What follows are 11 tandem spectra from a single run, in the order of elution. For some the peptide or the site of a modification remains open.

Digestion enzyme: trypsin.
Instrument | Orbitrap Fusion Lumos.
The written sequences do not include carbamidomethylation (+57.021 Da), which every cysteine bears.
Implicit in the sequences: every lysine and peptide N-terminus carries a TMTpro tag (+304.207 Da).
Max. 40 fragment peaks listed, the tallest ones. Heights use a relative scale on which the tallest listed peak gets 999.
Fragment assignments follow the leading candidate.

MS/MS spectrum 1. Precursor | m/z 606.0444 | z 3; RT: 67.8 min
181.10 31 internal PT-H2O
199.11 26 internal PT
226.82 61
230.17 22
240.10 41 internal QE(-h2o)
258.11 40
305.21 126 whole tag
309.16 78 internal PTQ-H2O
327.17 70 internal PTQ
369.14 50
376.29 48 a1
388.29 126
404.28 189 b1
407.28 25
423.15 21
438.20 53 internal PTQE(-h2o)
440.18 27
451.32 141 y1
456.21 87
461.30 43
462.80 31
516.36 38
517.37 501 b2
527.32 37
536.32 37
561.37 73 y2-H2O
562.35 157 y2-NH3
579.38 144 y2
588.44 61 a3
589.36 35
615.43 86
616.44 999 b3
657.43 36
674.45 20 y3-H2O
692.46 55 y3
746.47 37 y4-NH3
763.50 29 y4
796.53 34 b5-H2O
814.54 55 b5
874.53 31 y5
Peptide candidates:
- VLVPTQE(-h2o)AIQK | toss-up, 55%
- VLVPT(-h2o)QEAIQK | long shot, 25%
- none of these | long shot, 20%
Localization is not certain.
Precursor neutral mass: 1815.111 Da

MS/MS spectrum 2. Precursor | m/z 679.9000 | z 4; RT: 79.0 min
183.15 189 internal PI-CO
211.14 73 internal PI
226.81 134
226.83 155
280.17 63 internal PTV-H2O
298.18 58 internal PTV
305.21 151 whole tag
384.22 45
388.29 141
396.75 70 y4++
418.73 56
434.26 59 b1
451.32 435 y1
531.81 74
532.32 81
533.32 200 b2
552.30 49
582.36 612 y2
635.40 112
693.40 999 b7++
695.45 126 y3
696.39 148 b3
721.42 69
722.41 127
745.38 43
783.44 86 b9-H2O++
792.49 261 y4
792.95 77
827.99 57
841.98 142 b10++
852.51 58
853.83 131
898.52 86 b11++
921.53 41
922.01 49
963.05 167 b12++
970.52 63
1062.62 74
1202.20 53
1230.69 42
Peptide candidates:
- EVYAS(fo)AKPTVLEPIMK | very likely, 85%
- none of these | long shot, 15%
Modifications: formylation on S5 | Molecular formula: C106[13C]21H209N21[15N]6O34S | Theoretical neutral mass: 2715.5703 Da | Matched intensity: 69% | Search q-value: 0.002 | Precursor neutral mass: 2715.571 Da

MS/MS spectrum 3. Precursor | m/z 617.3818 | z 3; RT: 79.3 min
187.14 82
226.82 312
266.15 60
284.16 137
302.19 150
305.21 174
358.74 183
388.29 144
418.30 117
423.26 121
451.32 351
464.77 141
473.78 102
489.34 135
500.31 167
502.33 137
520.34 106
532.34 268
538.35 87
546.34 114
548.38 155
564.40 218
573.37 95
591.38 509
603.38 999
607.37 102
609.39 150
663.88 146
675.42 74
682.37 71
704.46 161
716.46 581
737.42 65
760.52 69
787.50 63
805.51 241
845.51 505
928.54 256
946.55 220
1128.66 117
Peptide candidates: no peptide assigned
Precursor neutral mass: 1849.124 Da

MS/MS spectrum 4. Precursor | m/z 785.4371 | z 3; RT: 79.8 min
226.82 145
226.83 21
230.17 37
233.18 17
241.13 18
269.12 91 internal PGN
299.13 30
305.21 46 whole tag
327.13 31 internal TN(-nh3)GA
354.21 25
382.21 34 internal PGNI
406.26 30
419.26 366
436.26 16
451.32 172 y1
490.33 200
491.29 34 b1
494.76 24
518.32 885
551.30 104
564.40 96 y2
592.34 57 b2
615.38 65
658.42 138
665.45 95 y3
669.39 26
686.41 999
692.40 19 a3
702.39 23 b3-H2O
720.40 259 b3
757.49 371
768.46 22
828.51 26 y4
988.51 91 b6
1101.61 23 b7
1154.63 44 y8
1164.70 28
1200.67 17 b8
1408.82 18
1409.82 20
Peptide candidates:
- WTQPGNIVTN(-nh3)GAYTLK | likely, 70%
- none of these | long shot, 30%
Precursor neutral mass: 2353.289 Da

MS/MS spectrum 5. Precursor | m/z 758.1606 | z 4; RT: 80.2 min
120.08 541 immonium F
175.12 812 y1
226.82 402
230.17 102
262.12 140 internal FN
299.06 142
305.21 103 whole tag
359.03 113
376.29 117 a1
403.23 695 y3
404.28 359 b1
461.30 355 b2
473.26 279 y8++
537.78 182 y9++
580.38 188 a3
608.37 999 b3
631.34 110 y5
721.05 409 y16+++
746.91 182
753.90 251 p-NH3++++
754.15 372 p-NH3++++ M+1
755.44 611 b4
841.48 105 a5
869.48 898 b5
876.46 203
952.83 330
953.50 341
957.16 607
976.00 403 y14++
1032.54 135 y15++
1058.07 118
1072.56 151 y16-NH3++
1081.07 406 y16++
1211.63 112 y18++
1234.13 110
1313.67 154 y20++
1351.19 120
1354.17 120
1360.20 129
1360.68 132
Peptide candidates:
- VGFFNPIAS(fo)EKEEGTRLDLDR | very likely, 85%
- none of these | long shot, 15%
Modifications: formylation on S9 | Molecular formula: C122[13C]14H215N31[15N]4O42 | Theoretical neutral mass: 3028.6115 Da | Matched intensity: 74% | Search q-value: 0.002 | Precursor neutral mass: 3028.613 Da

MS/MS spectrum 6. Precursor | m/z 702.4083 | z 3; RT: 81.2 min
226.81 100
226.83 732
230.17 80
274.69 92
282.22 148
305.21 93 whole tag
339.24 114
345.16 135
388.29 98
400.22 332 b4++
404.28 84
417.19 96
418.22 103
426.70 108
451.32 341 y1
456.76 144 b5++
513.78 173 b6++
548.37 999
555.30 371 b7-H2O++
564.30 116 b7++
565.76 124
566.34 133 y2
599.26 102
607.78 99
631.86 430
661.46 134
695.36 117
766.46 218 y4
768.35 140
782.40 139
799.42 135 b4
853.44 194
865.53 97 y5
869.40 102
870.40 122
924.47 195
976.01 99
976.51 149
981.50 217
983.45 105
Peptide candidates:
- HLEDLNTLVSLS(fo)K | very likely, 90%
Modifications: formylation on S12 | Molecular formula: C81[13C]14H159N19[15N]4O29 | Theoretical neutral mass: 2104.2025 Da | Matched intensity: 29% | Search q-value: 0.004 | Precursor neutral mass: 2104.203 Da

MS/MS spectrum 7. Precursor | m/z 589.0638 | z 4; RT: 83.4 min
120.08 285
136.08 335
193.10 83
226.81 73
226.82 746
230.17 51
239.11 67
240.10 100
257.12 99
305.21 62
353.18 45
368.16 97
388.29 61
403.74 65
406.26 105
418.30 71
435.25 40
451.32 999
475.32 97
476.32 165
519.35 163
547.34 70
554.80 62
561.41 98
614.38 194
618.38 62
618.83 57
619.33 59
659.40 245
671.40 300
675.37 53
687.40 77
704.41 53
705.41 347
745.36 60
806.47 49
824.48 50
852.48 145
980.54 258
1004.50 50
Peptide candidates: unidentified
Precursor neutral mass: 2352.226 Da

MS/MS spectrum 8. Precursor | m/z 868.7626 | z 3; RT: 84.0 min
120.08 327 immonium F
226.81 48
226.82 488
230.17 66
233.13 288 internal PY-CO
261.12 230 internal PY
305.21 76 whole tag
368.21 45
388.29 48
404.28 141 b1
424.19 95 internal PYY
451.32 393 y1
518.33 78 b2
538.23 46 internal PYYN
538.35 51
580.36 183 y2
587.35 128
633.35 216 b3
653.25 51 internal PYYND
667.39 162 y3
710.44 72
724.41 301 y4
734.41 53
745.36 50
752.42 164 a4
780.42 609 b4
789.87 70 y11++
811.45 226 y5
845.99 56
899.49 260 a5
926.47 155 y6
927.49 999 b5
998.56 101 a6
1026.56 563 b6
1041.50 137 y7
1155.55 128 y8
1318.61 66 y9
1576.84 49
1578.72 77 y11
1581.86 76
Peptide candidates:
- VNS(fo)FFVPYYNDDSGSEK | very likely, 85%
- none of these | long shot, 15%
Modifications: formylation on S3 | Molecular formula: C106[13C]14H172N22[15N]4O38 | Theoretical neutral mass: 2603.2677 Da | Matched intensity: 83% | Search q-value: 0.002 | Precursor neutral mass: 2603.266 Da

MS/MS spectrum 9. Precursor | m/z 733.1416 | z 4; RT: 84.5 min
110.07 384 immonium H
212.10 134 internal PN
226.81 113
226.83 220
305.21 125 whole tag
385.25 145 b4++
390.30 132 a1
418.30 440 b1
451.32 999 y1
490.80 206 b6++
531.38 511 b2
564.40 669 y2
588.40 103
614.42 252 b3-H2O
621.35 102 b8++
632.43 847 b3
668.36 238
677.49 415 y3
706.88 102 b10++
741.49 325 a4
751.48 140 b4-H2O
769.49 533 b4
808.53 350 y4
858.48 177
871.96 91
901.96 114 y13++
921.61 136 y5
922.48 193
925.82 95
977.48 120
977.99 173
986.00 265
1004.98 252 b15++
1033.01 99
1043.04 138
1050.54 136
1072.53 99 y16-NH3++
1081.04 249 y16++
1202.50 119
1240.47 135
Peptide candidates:
- IITHPNFNGNTLDNDIMLIK plus a calcium ion in place of two protons (+37.947 Da), site not determined | very likely, 90%
Precursor neutral mass: 2928.537 Da

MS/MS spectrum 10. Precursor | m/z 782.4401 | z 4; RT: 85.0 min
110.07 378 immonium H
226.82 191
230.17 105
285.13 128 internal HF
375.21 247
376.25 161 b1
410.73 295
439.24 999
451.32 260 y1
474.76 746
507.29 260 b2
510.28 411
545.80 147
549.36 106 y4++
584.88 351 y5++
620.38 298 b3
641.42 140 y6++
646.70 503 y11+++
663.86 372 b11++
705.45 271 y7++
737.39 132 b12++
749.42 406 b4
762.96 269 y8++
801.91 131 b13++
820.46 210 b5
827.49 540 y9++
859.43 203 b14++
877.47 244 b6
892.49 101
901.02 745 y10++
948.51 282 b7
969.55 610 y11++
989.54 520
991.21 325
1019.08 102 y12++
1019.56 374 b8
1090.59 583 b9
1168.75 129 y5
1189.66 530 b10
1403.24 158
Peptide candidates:
- AMIEAGAAAVHFEDQLAS(fo)VKK | very likely, 85%
- none of these | long shot, 15%
Modifications: formylation on S18 | Molecular formula: C121[13C]21H231N29[15N]6O40S | Theoretical neutral mass: 3125.7365 Da | Matched intensity: 67% | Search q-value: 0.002 | Precursor neutral mass: 3125.731 Da

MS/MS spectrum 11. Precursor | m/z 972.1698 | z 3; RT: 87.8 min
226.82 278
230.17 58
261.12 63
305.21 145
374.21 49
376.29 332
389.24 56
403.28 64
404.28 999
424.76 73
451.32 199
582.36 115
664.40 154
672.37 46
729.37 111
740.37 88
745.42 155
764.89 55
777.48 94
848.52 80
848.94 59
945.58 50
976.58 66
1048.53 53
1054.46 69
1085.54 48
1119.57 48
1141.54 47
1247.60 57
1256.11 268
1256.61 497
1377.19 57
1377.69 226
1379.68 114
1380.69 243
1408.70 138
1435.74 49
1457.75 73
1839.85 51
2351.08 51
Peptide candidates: unassigned
Precursor neutral mass: 2913.488 Da